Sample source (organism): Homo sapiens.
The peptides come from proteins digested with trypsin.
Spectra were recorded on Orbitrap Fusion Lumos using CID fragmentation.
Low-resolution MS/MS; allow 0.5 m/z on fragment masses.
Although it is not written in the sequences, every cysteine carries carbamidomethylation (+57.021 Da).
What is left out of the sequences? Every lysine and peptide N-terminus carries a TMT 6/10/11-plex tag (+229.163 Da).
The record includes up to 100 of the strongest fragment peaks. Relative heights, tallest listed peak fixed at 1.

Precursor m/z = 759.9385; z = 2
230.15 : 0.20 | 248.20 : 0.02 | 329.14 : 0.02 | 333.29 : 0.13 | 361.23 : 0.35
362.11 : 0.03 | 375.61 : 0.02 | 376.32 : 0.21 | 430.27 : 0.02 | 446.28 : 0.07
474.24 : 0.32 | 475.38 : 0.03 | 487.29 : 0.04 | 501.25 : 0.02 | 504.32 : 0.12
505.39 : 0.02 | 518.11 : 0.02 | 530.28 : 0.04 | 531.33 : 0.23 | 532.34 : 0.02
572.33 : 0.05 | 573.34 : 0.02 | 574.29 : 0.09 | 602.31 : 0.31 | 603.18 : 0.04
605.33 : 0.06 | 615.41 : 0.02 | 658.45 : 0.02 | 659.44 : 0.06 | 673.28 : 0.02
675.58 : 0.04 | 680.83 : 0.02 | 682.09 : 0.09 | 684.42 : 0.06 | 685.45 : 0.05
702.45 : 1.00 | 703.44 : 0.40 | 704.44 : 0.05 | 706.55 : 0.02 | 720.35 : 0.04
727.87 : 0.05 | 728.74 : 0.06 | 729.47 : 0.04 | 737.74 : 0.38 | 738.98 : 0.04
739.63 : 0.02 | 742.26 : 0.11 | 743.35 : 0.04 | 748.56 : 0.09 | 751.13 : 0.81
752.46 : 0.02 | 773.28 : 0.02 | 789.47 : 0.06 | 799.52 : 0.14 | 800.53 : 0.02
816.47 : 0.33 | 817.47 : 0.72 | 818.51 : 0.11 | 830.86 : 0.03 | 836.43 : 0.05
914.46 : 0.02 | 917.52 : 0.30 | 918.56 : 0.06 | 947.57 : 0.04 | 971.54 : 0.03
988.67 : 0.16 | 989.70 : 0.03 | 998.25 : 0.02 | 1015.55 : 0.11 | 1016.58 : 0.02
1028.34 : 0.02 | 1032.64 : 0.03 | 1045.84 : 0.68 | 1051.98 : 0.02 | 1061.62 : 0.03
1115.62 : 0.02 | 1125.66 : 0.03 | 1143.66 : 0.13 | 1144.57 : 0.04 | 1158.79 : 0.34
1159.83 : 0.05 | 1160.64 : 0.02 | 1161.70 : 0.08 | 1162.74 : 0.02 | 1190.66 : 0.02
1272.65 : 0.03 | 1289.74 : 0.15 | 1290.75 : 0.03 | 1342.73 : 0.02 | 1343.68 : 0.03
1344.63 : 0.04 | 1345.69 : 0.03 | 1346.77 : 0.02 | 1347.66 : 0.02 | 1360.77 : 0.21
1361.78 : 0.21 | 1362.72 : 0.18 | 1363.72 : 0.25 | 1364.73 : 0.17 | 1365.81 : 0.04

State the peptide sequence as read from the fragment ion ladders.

The precursor m/z of 759.9385 at charge 2+ translates to a neutral mass of 1517.862 Da.

y series, C-terminal end first, starting from the mass of water plus a proton (19.018):
y1 376.32: +357.30 = K(+229.16)
y2 504.32: +128.00 = Q
y3 605.33: +101.01 = T
y4 702.45: +97.12 = P
y5 816.47: +114.02 = N
y6 917.52: +101.05 = T
y7 988.67: +71.15 = A
y8 1045.84: +57.17 = G
y9 1158.79: +112.95 = L/I
Beyond the last y ion, up to the whole peptide (MH+): 360.08 = M with the terminal +229.16

The b ions, taken from the N-terminus, build up from a proton (1.007):
b1 361.23: +360.22 = M with the terminal +229.16
b2 474.24: +113.01 = L/I
b3 531.33: +57.09 = G
b4 602.31: +70.98 = A
b6 817.47: +215.16 = tentatively N + T, or Q + S, order unknown
b8 1015.55: +198.08 = tentatively P + T, or V + V, order unknown
b9 1143.66: +128.11 = Q
Going from the last b ion to the whole peptide (MH+ minus water): 357.20 = K(+229.16)

MLGATNPTQK matches; calculated mass 1517.864 Da. Caveat: nothing in these steps tells L from I.

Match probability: 99%
Assignments: a_1 333.29, b_1 361.23, b_1 M+1 362.11, y_1 376.32, a_2 446.28, b_2 474.24, b_2 M+1 475.38, y_2-NH3 487.29, y_2 504.32, y_2 M+1 505.39, b_3 531.33, b_3 M+1 532.34, a_4 574.29, b_4 602.31, b_4 M+1 603.18, y_3 605.33, y_4-H2O 684.42, y_4 702.45, precursor-H2O++ 751.13, a_6 789.47, y_5-NH3 or b_6-H2O 799.52, y_5 816.47, b_6 817.47, b_6 M+1 818.51, y_6 917.52, y_6 M+1 918.56, y_7-NH3 971.54, y_7 988.67, y_7 M+1 989.70, b_8 1015.55, b_8 M+1 1016.58, y_8 1045.84, a_9 1115.62, b_9-H2O 1125.66, b_9 1143.66, b_9 M+1 1144.57, y_9 1158.79, y_9 M+1 1159.83